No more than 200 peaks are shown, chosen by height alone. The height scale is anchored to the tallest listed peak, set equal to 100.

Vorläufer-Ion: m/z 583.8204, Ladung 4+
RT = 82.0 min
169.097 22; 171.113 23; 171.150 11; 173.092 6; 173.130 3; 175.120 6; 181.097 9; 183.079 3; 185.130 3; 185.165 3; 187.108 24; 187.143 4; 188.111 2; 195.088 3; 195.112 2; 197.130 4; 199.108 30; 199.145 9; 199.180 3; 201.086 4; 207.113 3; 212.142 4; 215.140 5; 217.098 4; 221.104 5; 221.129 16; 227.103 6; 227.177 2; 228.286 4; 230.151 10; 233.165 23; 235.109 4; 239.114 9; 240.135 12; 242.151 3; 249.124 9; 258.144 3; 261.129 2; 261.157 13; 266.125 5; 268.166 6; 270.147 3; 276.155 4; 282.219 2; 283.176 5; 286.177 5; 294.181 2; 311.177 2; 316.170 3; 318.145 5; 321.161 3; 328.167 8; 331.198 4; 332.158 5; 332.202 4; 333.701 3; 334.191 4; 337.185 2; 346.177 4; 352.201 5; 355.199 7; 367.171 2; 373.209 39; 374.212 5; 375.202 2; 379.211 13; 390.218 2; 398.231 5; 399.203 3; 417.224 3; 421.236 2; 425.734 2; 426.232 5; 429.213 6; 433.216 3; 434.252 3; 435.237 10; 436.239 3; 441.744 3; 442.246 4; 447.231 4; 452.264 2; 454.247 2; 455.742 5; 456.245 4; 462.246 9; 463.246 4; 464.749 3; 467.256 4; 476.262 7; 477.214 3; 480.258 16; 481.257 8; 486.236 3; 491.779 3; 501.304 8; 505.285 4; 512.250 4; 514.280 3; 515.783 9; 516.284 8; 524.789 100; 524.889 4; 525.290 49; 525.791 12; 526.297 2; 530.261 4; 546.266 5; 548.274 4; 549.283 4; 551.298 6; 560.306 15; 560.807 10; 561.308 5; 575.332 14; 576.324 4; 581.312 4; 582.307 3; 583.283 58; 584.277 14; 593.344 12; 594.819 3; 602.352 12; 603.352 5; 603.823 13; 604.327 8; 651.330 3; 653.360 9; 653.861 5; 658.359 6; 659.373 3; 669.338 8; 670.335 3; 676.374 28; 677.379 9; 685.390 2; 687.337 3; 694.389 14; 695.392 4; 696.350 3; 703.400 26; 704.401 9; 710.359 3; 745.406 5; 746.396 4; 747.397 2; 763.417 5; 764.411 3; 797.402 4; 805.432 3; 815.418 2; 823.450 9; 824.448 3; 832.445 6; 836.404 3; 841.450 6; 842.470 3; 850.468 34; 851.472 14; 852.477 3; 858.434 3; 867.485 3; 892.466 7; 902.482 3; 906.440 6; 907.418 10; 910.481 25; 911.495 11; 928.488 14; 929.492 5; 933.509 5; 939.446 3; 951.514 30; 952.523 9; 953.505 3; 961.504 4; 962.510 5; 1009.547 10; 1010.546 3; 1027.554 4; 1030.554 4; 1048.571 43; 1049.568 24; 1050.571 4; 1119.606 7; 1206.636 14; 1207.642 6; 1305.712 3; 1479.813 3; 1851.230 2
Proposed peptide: LQHTITFSVVSAPTFTTKPEK, 99%
PTMs: none | Theoretical neutral mass: 2331.2474 Da | Error: +2.2 ppm | Intensity explained: 71% | Bond coverage: 18 of 20 | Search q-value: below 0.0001 | Neutral mass: 2331.252 Da | Order not shown by the fragments: L1-Q2, E20-K21
Marked peaks: 169.097: internal AP, 171.113: internal PT-CO, 171.150: internal VV-CO, 181.097: internal PT-H2O, 187.108: y3++, 187.143: internal TI-CO, 197.130: internal TI-H2O, 199.108: internal PT, 199.145: internal VV, 207.113: internal FS-CO, 212.142: internal TK-H2O, 215.140: internal TI, 217.098: internal FS-H2O, 221.104: internal HT-H2O, 221.129: internal TF-CO, 227.103: internal PE, 230.151: internal TK, 235.109: internal FS, 239.114: internal HT, 242.151: b2, 249.124: internal TF, 258.144: y2-H2O, 266.125: internal QH, 268.166: internal SVV-H2O, 270.147: internal APT, 276.155: y2, 286.177: internal SVV, 328.167: internal PTF-H2O, 331.198: internal TTK, 346.177: internal PTF, 352.201: y6++, 355.199: y3-H2O, 367.171: internal QHT, 373.209: y3, 374.212: y3 13C, 379.211: b3, 417.224: y7-NH3++, 421.236: b7++, 425.734: y7++, 452.264: a4, 455.742: b8-H2O++, 456.245: internal TKPE, 462.246: b4-H2O, 463.246: b4-H2O 13C, 464.749: b8++, 467.256: y8-H2O++, 476.262: y8++, 480.258: b4, 481.257: b4 13C, 501.304: y4, 505.285: b9-H2O++, 514.280: b9++, 515.783: y9-H2O++, 516.284: y9-H2O++ 13C, 524.789: y9++, 525.290: y9++ 13C, 525.791: y9++ 13C2, 526.297: y9++ 13C3, 548.274: internal PTFTT, 551.298: y10-H2O++, 560.306: y10++, 560.807: y10++ 13C, 561.308: y10++ 13C2, 575.332: b5-H2O, 593.344: b5, 594.819: y11-H2O++, 602.352: y5, 603.352: y5 13C, 603.823: y11++, 604.327: y11++ 13C, 653.360: y12++, 653.861: y12++ 13C, 676.374: b6-H2O, 677.379: b6-H2O 13C, 685.390: y6-H2O, 694.389: b6, 695.392: b6 13C, 703.400: y6, 704.401: y6 13C, 823.450: b7-H2O, 824.448: b7-H2O 13C, 841.450: b7, 850.468: y7, 851.472: y7 13C, 852.477: y7 13C2, 910.481: b8-H2O, 928.488: b8, 929.492: b8 13C, 933.509: y8-H2O, 951.514: y8, 952.523: y8 13C, 1009.547: b9-H2O, 1010.546: b9-H2O 13C, 1027.554: b9, 1030.554: y9-H2O, 1048.571: y9, 1049.568: y9 13C, 1050.571: y9 13C2, 1119.606: y10, 1206.636: y11, 1207.642: y11 13C, 1305.712: y12

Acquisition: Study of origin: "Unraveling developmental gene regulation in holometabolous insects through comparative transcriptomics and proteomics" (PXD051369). Derived from Bombyx mori. Sample details: material: whole animal; time: pupa, day 3 post-pupation; stage: pupa. Digest: trypsin. Data were collected with HCD fragmentation on Orbitrap Exploris 480.